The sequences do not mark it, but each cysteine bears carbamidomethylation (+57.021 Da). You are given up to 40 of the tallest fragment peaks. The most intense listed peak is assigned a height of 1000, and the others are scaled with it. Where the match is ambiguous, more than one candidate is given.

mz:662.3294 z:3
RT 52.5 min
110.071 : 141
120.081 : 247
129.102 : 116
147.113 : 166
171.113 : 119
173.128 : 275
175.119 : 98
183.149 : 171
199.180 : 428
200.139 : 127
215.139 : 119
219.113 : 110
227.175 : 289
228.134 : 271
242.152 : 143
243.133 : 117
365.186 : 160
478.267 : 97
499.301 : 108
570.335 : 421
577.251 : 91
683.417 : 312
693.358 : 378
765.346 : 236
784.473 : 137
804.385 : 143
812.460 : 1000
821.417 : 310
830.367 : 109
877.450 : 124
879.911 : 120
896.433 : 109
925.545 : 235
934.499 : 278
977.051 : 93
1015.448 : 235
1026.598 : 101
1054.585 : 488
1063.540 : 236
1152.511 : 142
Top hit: LLVASTFTHSYPFCWR
P(correct): 90%
PTMs: only the fixed ones | Elemental formula: C94H133N23O23S | Monoisotopic mass: 1983.9665 Da | Error: -0.1 ppm | Matched intensity: 24% | Bonds covered: 6 of 15 | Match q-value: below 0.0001 | Protein: Isoleucine--tRNA ligase, cytoplasmic (IARS1, A0AAA9TK25) | Organism: Bos taurus | Measured neutral mass: 1983.966 Da | Order not shown by the fragments: A4-T8, S10-Y11, P12-W15
Fragment matches:
ion	m/z
y1	175.119
y5	765.346
y7	1015.448
y8	1152.511
y13²⁺	830.367
y14²⁺	879.911
b2	227.175
a2	199.180
imm. H	110.071
imm. F	120.081

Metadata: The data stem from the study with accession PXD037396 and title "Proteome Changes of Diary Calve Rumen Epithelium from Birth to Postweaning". Species: Bos taurus. The sample: strain: Holstein; material: rumen epithelium. Cleavage enzyme: trypsin. MS instrument: Q Exactive HF | fragmentation: HCD.